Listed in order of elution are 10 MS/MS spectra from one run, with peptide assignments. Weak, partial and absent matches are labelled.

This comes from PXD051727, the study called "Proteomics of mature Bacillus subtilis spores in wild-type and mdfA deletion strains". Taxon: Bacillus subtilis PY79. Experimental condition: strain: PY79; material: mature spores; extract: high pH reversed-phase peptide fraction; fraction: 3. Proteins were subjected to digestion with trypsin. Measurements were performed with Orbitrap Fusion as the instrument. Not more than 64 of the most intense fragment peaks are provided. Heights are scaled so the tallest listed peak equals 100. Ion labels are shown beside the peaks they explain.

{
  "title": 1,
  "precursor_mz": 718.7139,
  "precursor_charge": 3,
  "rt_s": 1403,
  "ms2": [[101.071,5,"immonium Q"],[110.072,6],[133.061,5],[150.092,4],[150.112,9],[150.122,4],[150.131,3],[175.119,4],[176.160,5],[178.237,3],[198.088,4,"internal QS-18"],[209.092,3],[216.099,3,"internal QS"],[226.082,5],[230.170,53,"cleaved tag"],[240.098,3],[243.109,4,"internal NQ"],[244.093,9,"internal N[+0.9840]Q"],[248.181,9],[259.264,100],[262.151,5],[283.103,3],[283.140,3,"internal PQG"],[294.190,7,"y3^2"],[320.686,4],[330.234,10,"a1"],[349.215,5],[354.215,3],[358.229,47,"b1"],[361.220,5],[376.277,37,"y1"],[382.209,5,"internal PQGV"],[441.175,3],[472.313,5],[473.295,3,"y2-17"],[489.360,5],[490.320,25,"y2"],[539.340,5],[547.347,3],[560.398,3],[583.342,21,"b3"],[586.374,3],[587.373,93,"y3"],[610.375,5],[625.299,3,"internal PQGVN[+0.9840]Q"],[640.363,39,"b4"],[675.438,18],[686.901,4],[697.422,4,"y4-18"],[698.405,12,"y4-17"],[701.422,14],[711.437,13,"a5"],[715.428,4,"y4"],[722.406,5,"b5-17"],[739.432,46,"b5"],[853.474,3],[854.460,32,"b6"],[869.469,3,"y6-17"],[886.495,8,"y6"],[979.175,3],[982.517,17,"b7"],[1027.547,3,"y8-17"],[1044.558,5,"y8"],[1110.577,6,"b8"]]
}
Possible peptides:
1. [+229.1629]-QPQGVN[+0.9840]QQSAGNQPNK[+229.1629] (highly likely, 90%)
2. [+229.1629]-QPQGVNQ[+0.9840]QSAGNQPNK[+229.1629] (less likely, 10%)
These differ only in where the modification sits.
Calculated mass: 2153.1231 Da; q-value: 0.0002; Protein: Translation initiation factor IF-2 (infB, P17889); Taxon: Bacillus subtilis; Observed mass: 2153.120 Da

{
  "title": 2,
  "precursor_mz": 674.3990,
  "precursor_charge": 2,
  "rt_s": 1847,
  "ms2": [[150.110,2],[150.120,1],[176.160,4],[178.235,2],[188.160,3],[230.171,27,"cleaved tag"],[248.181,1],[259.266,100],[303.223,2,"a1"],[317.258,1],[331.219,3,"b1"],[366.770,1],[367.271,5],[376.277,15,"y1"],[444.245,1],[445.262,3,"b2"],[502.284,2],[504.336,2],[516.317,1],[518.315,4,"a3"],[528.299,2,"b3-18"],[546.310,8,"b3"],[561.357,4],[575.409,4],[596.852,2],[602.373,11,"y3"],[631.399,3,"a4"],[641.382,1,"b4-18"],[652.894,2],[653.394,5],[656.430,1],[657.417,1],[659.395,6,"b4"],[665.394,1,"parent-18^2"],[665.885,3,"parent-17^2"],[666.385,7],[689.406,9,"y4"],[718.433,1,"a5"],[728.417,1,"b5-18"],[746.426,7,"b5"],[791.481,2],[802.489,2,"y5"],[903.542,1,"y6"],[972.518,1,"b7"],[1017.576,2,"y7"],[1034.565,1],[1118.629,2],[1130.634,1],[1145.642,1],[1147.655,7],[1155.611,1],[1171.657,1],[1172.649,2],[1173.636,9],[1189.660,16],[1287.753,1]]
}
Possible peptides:
1. [+229.1629]-TNTISPEK[+229.1629] (almost certain, 99%)
Calculated mass: 1346.7811 Da; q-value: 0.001; Protein: Spore coat protein E (cotE, P14016); Taxon: Bacillus subtilis; Observed mass: 1346.783 Da

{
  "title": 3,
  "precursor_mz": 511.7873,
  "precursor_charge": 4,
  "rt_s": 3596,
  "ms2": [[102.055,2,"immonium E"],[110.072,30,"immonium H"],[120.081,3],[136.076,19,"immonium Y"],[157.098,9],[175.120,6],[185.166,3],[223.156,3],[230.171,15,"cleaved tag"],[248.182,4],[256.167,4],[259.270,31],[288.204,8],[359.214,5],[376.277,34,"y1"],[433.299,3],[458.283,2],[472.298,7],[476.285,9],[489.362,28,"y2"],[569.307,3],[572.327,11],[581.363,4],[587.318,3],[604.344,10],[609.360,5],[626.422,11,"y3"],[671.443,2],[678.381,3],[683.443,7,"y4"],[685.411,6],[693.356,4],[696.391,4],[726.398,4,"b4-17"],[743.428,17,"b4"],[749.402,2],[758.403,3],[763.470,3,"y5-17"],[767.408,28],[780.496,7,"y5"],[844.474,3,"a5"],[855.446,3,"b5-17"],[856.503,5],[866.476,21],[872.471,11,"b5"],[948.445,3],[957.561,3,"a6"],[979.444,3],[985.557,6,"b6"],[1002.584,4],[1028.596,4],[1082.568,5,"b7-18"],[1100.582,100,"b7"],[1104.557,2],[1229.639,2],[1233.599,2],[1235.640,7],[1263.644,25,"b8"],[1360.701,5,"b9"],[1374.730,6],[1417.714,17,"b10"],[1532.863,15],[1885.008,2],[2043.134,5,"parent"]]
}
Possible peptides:
1. [+229.1629]-RIEDELDYPGHIK[+229.1629] selected as M+1 (almost certain, 99%)
Calculated mass: 2042.1202 Da; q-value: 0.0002; Protein: Ribonuclease Y (rny, O31774); Taxon: Bacillus subtilis; Observed mass: 2043.120 Da (M+1 peak)

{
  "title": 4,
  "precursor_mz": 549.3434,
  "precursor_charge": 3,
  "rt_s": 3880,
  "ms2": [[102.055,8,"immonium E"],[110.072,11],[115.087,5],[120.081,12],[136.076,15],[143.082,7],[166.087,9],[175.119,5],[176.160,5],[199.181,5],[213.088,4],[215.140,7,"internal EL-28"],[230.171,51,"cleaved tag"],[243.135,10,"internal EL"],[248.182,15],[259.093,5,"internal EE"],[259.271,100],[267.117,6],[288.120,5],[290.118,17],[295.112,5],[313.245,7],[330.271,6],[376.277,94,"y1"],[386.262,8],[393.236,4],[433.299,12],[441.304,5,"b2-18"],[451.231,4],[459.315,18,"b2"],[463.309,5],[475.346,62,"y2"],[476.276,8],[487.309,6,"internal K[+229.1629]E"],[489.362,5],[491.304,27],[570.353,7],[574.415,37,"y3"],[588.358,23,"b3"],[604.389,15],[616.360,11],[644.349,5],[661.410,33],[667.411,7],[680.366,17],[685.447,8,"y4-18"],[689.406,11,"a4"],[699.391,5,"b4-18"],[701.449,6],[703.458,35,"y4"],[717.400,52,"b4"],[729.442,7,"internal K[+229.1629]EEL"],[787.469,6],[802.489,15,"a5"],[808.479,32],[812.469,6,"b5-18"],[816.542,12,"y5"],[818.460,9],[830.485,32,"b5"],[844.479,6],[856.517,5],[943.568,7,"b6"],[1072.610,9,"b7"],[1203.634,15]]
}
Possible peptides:
1. TK[+229.1629]EELLEVVK[+229.1629] (almost certain, 99%)
Calculated mass: 1645.0068 Da; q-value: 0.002; Protein: Alanine racemase 2 (alr2, P94494); Taxon: Bacillus subtilis; Observed mass: 1645.008 Da

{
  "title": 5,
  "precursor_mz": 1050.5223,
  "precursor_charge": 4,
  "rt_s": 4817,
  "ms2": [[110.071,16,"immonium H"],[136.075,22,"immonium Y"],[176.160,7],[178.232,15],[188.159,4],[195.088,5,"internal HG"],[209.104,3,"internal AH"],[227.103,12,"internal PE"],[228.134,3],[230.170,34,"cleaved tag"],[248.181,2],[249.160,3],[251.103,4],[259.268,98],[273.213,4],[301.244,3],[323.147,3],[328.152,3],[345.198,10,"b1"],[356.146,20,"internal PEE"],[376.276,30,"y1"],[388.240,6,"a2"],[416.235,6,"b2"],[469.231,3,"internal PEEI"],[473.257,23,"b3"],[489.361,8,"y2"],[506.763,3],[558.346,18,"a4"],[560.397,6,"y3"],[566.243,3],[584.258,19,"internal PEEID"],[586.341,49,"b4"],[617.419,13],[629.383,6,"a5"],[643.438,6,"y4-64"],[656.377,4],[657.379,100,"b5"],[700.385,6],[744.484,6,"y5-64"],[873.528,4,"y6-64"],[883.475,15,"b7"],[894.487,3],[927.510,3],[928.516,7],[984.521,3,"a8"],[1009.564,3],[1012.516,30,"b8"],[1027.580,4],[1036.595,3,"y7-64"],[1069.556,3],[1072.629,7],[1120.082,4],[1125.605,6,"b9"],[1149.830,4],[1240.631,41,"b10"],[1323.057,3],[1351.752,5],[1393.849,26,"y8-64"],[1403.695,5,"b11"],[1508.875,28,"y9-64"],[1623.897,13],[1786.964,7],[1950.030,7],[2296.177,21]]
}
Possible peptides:
1. [+229.1629]-DAGIAPEEIDYIN[+0.9840]AHGTSTYYNDK[+229.1629]YETM[+15.9949]AIK[+229.1629] selected as M+1 (less likely, 30%)
2. [+229.1629]-DAGIAPEEIDYINAHGTSTYYN[+0.9840]DK[+229.1629]YETM[+15.9949]AIK[+229.1629] selected as M+1 (less likely, 30%)
3. [+229.1629]-DAGIAPEEIDYIN[+0.9840]AHGTSTYYN[+0.9840]DK[+229.1629]YETM[+15.9949]AIK[+229.1629] (less likely, 25%)
The extra dalton could be deamidation or an isotope peak.
Observed mass: 4198.060 Da (M+1 peak)

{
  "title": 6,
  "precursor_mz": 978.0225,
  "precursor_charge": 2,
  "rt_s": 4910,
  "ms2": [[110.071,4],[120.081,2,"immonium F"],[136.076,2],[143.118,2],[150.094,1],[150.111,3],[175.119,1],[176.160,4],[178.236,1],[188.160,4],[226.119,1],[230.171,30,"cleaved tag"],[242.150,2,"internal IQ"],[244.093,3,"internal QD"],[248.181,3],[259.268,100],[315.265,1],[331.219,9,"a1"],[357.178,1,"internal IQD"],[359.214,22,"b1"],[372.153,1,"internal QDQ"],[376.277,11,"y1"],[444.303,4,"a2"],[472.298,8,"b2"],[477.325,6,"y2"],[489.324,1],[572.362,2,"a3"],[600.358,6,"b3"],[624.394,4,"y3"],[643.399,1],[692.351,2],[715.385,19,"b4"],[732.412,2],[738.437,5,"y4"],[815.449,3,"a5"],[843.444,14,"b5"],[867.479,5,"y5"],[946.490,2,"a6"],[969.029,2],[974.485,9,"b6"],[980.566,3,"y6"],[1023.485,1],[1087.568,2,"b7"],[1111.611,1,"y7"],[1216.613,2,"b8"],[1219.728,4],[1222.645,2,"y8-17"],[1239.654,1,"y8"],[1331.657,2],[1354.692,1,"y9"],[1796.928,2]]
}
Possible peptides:
1. [+229.1629]-EIQDQMIENFTK[+229.1629] selected as M+1 (almost certain, 99%)
Calculated mass: 1953.0283 Da; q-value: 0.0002; Protein: Catalase X (katX, P94377); Taxon: Bacillus subtilis; Observed mass: 1954.030 Da (M+1 peak)

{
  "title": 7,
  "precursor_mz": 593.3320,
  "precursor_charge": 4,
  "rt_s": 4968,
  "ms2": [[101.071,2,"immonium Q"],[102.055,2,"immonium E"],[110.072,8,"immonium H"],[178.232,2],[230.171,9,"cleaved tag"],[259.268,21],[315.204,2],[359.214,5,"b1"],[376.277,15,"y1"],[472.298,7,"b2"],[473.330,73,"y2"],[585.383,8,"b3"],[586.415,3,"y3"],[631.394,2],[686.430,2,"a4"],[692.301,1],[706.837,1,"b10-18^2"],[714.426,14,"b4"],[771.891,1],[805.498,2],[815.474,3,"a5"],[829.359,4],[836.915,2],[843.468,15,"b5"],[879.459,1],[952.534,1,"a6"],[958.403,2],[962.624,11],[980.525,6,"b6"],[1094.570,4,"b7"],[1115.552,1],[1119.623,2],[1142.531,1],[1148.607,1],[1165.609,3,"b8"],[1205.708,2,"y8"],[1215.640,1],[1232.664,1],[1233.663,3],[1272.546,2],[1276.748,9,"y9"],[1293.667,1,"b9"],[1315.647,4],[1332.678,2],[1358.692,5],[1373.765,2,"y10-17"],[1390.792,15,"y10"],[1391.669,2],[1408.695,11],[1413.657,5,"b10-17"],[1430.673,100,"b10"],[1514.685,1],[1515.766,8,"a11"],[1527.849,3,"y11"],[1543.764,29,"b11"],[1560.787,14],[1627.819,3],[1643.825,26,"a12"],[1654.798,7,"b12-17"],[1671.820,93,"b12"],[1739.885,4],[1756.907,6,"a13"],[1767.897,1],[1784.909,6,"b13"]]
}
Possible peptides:
1. [+229.1629]-ELLEEHNAQDIQIIPK[+229.1629] and a sodium ion in place of a proton (+21.982 Da), position not fixed by the fragments (highly likely, 90%)
Protein: Pyruvate kinase (pyk, P80885); Taxon: Bacillus subtilis; Observed mass: 2369.299 Da

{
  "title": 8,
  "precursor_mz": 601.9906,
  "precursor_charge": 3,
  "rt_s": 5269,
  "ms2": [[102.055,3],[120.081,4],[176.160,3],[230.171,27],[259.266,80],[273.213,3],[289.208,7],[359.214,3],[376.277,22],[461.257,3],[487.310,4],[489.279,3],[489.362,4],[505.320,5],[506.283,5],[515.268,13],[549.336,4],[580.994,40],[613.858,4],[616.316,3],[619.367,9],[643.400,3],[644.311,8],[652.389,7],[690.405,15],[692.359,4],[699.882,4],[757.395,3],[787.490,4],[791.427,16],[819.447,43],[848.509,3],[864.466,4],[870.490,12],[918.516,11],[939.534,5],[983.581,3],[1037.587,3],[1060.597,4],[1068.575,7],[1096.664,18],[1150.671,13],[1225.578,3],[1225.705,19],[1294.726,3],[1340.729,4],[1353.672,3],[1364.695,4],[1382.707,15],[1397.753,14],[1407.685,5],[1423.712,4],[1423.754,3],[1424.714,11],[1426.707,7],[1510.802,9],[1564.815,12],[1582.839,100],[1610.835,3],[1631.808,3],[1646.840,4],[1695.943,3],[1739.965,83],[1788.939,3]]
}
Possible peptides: no reliable match
Observed mass: 1802.950 Da

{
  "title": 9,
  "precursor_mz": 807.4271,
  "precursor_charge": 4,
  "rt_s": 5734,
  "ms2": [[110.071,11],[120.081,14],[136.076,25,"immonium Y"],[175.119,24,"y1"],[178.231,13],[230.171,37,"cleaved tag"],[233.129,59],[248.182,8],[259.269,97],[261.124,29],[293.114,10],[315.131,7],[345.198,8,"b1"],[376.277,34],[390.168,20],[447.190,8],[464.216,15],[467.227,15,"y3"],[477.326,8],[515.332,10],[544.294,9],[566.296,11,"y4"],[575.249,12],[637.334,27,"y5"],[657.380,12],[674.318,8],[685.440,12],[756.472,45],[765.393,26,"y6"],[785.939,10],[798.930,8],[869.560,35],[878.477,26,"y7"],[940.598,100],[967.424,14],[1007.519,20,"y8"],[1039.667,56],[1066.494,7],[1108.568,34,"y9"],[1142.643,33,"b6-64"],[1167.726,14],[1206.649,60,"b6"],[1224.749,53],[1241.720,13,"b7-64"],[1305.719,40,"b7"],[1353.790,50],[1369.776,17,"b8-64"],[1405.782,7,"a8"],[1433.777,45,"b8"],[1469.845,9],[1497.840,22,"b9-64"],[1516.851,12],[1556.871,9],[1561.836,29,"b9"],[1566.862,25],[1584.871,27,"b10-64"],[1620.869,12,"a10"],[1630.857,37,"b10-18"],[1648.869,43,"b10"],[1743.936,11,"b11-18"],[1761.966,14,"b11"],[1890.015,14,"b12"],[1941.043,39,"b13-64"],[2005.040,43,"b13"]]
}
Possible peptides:
1. [+229.1629]-DLM[+15.9949]EK[+229.1629]DVQQSIQDLTELQAVYER selected as M+1 (almost certain, 99%)
Calculated mass: 3224.6641 Da; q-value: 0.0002; Protein: Spore coat protein F-like protein YraG (yraG, O07919); Taxon: Bacillus subtilis; Observed mass: 3225.679 Da (M+1 peak)

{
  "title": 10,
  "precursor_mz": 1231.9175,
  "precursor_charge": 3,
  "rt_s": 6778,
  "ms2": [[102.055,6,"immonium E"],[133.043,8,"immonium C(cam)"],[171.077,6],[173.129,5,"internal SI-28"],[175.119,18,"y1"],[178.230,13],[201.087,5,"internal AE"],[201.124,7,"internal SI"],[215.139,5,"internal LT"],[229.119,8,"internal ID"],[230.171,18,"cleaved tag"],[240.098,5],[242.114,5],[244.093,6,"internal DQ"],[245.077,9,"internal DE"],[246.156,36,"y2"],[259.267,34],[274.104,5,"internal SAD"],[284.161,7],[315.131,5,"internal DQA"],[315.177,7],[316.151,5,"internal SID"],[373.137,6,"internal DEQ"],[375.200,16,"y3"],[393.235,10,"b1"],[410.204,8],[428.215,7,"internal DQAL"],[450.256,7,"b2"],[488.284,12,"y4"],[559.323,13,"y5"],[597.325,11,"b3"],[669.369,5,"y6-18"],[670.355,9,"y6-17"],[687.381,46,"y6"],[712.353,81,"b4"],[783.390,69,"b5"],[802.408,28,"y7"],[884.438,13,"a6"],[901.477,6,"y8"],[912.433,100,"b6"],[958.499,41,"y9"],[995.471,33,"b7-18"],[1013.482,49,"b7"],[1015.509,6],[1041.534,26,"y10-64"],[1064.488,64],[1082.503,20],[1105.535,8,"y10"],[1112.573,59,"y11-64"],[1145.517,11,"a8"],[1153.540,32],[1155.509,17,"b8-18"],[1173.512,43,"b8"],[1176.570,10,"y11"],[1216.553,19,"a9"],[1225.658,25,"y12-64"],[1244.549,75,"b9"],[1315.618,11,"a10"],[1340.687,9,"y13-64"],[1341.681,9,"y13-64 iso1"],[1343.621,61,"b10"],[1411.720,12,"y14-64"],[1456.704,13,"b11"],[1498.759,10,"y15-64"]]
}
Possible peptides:
1. [+229.1629]-YGFDAETC[+57.0215]AVLTSIDEQSADIAM[+15.9949]GVDQALEAR selected as M+2 (almost certain, 98%)
Calculated mass: 3690.7232 Da; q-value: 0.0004; Protein: S-adenosylmethionine synthase (metK, P54419); Taxon: Bacillus subtilis; Observed mass: 3692.731 Da (M+2 peak)